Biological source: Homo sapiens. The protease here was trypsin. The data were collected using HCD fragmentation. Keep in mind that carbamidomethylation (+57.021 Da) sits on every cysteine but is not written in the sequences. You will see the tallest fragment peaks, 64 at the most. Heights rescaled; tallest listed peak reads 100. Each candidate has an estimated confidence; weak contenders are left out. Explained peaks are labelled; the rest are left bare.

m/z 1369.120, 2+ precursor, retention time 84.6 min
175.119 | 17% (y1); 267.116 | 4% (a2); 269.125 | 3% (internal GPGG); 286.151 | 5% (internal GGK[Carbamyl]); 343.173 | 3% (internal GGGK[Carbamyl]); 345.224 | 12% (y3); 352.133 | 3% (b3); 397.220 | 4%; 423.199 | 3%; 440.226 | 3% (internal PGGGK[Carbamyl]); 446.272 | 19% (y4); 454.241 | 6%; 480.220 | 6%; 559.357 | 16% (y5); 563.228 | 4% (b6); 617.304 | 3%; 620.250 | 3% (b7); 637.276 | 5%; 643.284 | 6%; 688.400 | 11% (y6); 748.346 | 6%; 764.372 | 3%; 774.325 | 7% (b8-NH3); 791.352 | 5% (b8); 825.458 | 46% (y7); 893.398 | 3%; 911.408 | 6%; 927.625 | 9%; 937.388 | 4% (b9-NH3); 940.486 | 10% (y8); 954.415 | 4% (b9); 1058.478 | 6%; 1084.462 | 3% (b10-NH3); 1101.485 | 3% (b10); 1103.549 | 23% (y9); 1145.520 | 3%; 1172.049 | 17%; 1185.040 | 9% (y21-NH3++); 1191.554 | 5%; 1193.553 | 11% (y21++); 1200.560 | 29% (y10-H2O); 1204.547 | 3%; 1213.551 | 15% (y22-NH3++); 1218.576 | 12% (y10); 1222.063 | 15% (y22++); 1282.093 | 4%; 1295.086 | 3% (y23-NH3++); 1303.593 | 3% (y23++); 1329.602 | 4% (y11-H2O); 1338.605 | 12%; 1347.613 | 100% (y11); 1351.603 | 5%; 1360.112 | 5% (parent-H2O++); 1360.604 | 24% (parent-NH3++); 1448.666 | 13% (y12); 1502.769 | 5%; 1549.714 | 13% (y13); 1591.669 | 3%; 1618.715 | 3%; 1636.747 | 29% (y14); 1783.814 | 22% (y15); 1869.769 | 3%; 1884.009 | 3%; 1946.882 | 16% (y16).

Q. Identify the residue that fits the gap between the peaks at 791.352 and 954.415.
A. The distance between the peaks is 163.063, which fits the residue mass of tyrosine (Y), 163.063.

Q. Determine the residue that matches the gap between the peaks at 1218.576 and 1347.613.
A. The peaks are 129.037 apart, matching glutamate (E) with residue mass 129.043.

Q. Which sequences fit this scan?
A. MYGPGGGK[Carbamyl]YFSTTEDYDHEITGLR
Assignment confidence: 0.90
Other candidates: [Carbamyl]-MYGPGGGKYFSTTEDYDHEITGLR, probability 0.05
The site of the modification is ambiguous.

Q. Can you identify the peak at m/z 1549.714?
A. The signal at m/z 1549.714 corresponds to y13, namely the last 13 residues (TTEDYDHEITGLR), charge 1+.

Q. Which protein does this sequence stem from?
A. Pancreatic adenocarcinoma up-regulated factor (ZG16B, Q96DA0), residues 19 to 42.